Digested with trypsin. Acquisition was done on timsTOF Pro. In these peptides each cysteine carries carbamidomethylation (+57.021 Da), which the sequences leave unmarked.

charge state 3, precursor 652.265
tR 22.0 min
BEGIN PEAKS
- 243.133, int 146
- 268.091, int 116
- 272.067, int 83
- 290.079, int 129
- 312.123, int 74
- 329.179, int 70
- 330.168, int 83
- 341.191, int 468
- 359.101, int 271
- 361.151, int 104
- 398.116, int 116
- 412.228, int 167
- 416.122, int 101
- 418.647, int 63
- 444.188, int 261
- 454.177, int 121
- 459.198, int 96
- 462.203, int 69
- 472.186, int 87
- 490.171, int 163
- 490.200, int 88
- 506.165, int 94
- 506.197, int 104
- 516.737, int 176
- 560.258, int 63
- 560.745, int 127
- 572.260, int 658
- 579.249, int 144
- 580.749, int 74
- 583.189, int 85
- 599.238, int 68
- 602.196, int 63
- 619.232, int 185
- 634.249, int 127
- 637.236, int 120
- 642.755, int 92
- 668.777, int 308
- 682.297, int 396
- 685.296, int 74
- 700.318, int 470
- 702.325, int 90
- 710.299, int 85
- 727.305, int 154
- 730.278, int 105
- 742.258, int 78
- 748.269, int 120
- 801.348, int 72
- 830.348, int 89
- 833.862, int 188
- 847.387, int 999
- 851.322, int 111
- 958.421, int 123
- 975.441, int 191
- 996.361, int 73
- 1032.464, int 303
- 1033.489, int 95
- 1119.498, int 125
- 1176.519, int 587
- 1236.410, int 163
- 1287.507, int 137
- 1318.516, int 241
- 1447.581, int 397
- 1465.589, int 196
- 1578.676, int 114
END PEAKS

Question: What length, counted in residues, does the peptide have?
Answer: Residue count: 17.

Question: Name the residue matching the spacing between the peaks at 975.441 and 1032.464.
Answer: The distance between the peaks is 57.023, which fits the residue mass of glycine (G), 57.021.

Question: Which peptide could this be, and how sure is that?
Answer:
  ECSLECGSGQFQCAHGK 0.99

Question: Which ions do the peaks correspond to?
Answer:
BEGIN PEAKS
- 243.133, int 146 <LE internal>
- 268.091, int 116 <?>
- 272.067, int 83 <b2-H2O>
- 290.079, int 129 <b2>
- 312.123, int 74 <?>
- 329.179, int 70 <?>
- 330.168, int 83 <?>
- 341.191, int 468 <y3>
- 359.101, int 271 <b3-H2O>
- 361.151, int 104 <CSL internal>
- 398.116, int 116 <?>
- 412.228, int 167 <y4>
- 416.122, int 101 <?>
- 418.647, int 63 <?>
- 444.188, int 261 <?>
- 454.177, int 121 <?>
- 459.198, int 96 <?>
- 462.203, int 69 <a4>
- 472.186, int 87 <b4-H2O>
- 490.171, int 163 <?>
- 490.200, int 88 <b4>
- 506.165, int 94 <?>
- 506.197, int 104 <?>
- 516.737, int 176 <y9++>
- 560.258, int 63 <y10++>
- 560.745, int 127 <?>
- 572.260, int 658 <y5>
- 579.249, int 144 <?>
- 580.749, int 74 <?>
- 583.189, int 85 <?>
- 599.238, int 68 <?>
- 602.196, int 63 <?>
- 619.232, int 185 <b5>
- 634.249, int 127 <?>
- 637.236, int 120 <?>
- 642.755, int 92 <?>
- 668.777, int 308 <y12++>
- 682.297, int 396 <?>
- 685.296, int 74 <?>
- 700.318, int 470 <y6>
- 702.325, int 90 <?>
- 710.299, int 85 <?>
- 727.305, int 154 <?>
- 730.278, int 105 <?>
- 742.258, int 78 <?>
- 748.269, int 120 <?>
- 801.348, int 72 <?>
- 830.348, int 89 <?>
- 833.862, int 188 <?>
- 847.387, int 999 <y7>
- 851.322, int 111 <?>
- 958.421, int 123 <y8-NH3>
- 975.441, int 191 <y8>
- 996.361, int 73 <?>
- 1032.464, int 303 <y9>
- 1033.489, int 95 <?>
- 1119.498, int 125 <y10>
- 1176.519, int 587 <y11>
- 1236.410, int 163 <?>
- 1287.507, int 137 <?>
- 1318.516, int 241 <?>
- 1447.581, int 397 <y13-H2O>
- 1465.589, int 196 <y13>
- 1578.676, int 114 <y14>
END PEAKS

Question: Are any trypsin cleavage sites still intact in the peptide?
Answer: It has none.

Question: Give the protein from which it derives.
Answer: EGF-like domain-containing protein (A0A8C7SEL4, Oncorhynchus mykiss), residues 360 to 376; number of other genes with the same peptide: 5.

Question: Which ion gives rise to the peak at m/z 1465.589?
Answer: The peak at m/z 1465.589 is the ion y13, which here means the last 13 residues (ECGSGQFQCAHGK), charge 1+.